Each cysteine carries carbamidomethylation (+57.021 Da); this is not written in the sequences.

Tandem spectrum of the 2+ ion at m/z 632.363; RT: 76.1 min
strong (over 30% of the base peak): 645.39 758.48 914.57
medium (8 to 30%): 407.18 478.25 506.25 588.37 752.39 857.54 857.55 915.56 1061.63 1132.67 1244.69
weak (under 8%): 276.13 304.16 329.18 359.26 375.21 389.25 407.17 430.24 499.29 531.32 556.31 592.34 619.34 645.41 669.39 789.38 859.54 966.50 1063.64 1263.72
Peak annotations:
- 359.26: y3
- 588.37: y5
- 645.39: y6
- 758.48: y7
- 857.54: y8
- 914.57: y9
- 1061.63: y10
- 531.32: y10++
- 1132.67: y11
- 407.17: b4
- 506.25: b5
- 478.25: a5
- 1263.72: precursor
- 276.13: AFG internal
Best candidate: MAFGVIGTQIVK - 99%
Explained intensity: 73%
Bonds covered: 8 of 11
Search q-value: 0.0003
Measured neutral mass: 1262.711 Da

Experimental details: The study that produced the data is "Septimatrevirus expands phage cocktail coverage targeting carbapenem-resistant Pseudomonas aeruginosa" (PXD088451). Enzyme: trypsin. Tandem mass spectra were obtained on timsTOF HT.